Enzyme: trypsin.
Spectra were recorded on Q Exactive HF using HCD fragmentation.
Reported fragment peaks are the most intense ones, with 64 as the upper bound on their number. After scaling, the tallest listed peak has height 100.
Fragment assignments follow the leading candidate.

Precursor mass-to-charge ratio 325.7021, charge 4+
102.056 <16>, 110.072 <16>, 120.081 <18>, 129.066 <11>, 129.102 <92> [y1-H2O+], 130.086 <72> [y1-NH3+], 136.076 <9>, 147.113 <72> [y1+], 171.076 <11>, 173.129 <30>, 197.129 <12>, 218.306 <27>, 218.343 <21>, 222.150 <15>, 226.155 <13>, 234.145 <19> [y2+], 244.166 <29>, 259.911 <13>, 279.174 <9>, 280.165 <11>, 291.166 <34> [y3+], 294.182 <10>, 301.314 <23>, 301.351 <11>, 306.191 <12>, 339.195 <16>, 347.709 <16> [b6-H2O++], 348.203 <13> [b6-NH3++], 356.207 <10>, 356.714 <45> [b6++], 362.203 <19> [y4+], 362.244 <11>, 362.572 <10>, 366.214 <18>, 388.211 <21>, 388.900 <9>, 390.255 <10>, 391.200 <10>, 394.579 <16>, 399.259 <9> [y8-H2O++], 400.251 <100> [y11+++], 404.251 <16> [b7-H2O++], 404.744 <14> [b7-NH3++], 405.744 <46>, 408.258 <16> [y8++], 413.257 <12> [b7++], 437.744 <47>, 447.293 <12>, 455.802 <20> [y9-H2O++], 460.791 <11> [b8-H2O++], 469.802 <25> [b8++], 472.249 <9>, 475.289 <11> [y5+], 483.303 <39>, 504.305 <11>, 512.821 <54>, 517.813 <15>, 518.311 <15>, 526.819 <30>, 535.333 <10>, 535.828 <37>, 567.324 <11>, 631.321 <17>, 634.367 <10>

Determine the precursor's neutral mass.
1298.779 Da [(m/z − 1.00728) × 4].

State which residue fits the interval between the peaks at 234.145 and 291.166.
The distance between the peaks is 57.021, which fits the residue mass of glycine (G), 57.021.

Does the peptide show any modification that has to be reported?
The answer is no.

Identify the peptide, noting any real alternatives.
TNRIARILAGSK
Conf.: 99%
Other candidates: none in contention

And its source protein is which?
Metabotropic glutamate receptor 5 (Grm5, Q3UVX5), residues 665 to 676; the same sequence is also encoded elsewhere (other genes: 1).

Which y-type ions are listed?
y1, y2, y3, y4, y5, y8 and y11.